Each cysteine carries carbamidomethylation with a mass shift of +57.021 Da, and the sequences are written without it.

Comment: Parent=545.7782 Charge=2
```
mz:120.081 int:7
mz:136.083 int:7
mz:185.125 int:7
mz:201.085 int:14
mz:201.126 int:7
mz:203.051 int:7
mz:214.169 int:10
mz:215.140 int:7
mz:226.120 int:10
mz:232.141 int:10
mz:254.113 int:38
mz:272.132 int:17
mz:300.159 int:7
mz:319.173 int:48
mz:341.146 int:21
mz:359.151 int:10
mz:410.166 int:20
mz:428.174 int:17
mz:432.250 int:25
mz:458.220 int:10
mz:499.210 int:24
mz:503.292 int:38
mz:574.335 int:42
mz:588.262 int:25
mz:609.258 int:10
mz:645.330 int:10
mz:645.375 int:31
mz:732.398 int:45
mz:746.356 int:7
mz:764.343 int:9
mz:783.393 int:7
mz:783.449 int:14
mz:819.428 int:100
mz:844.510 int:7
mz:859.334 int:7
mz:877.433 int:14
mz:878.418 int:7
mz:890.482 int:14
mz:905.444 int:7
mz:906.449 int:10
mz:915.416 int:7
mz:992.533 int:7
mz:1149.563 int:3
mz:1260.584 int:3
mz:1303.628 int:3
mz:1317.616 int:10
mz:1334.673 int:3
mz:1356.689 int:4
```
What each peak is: 232.141 (y2 +GR) | 319.173 (y3 +S) | 432.250 (y4 +L) | 503.292 (y5 +A) | 574.335 (y6 +A) | 645.375 (y7 +A) | 732.398 (y8 +S) | 819.428 (y9 +S) | 890.482 (y10 +A) | 201.085 (b2 +[Acetyl]-AS) | 359.151 (b4 +AS) | 588.262 (b7 +SAA) | 254.113 (b3-H2O) | 341.146 (b4-H2O) | 428.174 (b5-H2O) | 499.210 (b6-H2O)
Best candidate: [Acetyl]-ASASSAAALSGR (prob. 99%)
Modified residues: acetylation on the N-terminus
Error: +0.4 ppm
Explained intensity: 65%
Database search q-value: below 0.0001
Observed mass: 1089.542 Da
Order not fixed by the main ion series: A1-S2, G11-R12

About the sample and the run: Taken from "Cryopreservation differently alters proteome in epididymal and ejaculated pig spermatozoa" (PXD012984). This sample is of Sus scrofa domesticus origin. Recorded for this sample: material: spermatozoa. Digestion was done with trypsin. Instrument used: TripleTOF 5600.